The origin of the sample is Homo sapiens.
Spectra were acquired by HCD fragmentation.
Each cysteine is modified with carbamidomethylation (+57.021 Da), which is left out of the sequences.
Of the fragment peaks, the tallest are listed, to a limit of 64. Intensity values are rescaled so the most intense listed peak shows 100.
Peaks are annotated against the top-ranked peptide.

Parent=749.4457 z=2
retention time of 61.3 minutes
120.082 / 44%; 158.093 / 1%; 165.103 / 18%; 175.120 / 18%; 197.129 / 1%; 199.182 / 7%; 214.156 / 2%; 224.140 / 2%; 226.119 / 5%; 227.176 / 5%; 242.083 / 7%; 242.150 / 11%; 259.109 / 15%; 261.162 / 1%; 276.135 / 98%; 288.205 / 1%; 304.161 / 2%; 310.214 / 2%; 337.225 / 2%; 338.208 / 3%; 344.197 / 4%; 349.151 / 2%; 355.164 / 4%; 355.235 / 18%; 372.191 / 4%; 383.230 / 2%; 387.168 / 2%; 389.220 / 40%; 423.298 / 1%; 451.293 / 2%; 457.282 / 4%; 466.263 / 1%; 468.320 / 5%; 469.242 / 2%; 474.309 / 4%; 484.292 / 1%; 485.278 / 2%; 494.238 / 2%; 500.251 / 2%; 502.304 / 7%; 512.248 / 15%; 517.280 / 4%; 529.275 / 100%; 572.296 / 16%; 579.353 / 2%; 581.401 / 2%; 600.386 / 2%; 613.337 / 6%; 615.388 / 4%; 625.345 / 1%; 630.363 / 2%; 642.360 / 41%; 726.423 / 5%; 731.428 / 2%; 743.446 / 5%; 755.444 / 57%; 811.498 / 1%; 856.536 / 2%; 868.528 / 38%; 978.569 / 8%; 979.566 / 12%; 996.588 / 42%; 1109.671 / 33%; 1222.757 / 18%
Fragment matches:
175.12  y1 +R
304.16  y2 +E
529.28  y4 +PQ
642.36  y5 +I
755.44  y6 +I
868.53  y7 +L
996.59  y8 +Q
1109.67  y9 +I
1222.76  y10 +I
276.14  b2 +FQ
389.22  b3 +I
502.30  b4 +I
630.36  b5 +Q
743.45  b6 +L
856.54  b7 +I
158.09  y1-NH3
512.25  y4-NH3
978.57  y8-H2O
979.57  y8-NH3
259.11  b2-NH3
372.19  b3-NH3
484.29  b4-H2O
485.28  b4-NH3
613.34  b5-NH3
726.42  b6-NH3
474.31  a4
199.18  internal II-CO
214.16  internal QI-CO
226.12  internal PQ
227.18  internal II
242.15  internal QI
355.16  internal PQE
355.24  internal QII
468.32  internal IIQL
120.08  imm(F)
Call: FQIIQLIIPQER
Reliability: firm
Mods: none; Mass error: +3.6 ppm; Cleavages seen: 9 of 11; Source protein: Phosphatidylinositol-3-phosphate phosphatase MTMR7 (MTMR7, Q9Y216); Measured neutral mass: 1496.877 Da